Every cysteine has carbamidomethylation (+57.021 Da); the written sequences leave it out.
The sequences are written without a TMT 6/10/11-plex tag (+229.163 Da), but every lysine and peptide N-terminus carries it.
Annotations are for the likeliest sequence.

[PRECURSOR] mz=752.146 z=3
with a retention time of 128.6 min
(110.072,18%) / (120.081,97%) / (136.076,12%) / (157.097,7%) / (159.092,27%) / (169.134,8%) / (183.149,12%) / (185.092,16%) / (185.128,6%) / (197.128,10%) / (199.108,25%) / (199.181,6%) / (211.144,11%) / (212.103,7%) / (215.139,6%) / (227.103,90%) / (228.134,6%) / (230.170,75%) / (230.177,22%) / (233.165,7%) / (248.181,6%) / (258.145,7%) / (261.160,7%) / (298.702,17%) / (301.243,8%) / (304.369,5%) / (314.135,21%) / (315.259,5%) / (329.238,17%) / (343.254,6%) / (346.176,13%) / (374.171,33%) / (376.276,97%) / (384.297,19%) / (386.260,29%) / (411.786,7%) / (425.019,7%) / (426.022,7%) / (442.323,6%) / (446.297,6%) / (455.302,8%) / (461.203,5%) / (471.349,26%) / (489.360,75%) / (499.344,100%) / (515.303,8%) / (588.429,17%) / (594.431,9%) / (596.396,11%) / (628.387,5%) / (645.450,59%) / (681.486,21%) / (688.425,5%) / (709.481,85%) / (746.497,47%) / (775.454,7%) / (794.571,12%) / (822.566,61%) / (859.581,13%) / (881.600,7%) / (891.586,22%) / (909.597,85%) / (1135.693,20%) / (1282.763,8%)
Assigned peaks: 376.28 [y1], 489.36 [y2], 588.43 [y3], 645.45 [y4], 746.50 [y5], 859.58 [y6], 329.24 [b1], 386.26 [b2], 499.34 [b3], 596.40 [b4], 709.48 [b5], 822.57 [b6], 909.60 [b7], 1135.69 [b9], 1282.76 [b10], 891.59 [b7-H2O], 301.24 [a1], 471.35 [a3], 681.49 [a5], 794.57 [a6], 881.60 [a7], 157.10 [GV internal], 183.15 [LP-CO internal], 185.09 [SP internal], 197.13 [LT-H2O internal], 199.11 [PE-CO internal], 211.14 [LP internal], 215.14 [LT internal], 227.10 [PE internal], 233.17 [FL-CO internal], 258.15 [TGV internal], 261.16 [FL internal], 314.14 [SPE internal], 374.17 [PEF internal], 461.20 [SPEF internal], 120.08 [F immonium], 230.17 [whole tag]
ID: VGLPLLSPEFLLTGVLK
Reliability: firm, 99%
Could also be: nothing close
PTMs: only the fixed ones | Formula: C103[13C]8H186N20[15N]2O26 | Calculated monoisotopic mass: 2253.4118 Da | Bonds covered: 15 of 16 | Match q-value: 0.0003 | Species: Homo sapiens | Measured neutral mass: 2253.416 Da | Residues whose order the peaks leave open: P8-E9

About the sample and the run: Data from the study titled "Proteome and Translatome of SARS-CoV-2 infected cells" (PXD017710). The sample is from Homo sapiens. The sample: run type: fraction series; material: cells; fraction: 8. The enzyme used for digestion was trypsin. Setup: Q Exactive HF, HCD.